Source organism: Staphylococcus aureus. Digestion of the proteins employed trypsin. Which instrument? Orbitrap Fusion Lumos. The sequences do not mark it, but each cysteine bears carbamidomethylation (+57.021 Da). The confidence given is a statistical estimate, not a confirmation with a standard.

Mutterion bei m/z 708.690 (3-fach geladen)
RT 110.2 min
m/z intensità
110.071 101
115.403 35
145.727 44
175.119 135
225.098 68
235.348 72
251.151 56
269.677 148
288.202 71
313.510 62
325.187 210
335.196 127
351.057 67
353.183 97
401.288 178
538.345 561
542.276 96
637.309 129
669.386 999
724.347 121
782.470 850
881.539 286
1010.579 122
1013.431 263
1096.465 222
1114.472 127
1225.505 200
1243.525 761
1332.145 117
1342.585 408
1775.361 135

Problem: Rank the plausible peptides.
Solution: [Gln->pyro-Glu]-QGAIFHSSSDTEVIMHLIR
Assignment confidence: high

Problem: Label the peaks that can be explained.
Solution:
y5+ 669.386
y6+ 782.470
b12+ 1243.525
y4+ 538.345
b13+ 1342.585
y7+ 881.539
b10+ 1013.431
b11-H2O+ 1096.465
a4+ 325.187
b12-H2O+ 1225.505
y3+ 401.288
y4++ 269.677
y1+ 175.119
b6+ 637.309
b11+ 1114.472
y5++ 335.196
y8+ 1010.579
b7+ 724.347
immonium H 110.071
b4+ 353.183
y2+ 288.202
internal HS 225.098
internal HL 251.151

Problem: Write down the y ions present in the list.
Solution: y1, y2, y3, y4, y5, y6, y7 and y8.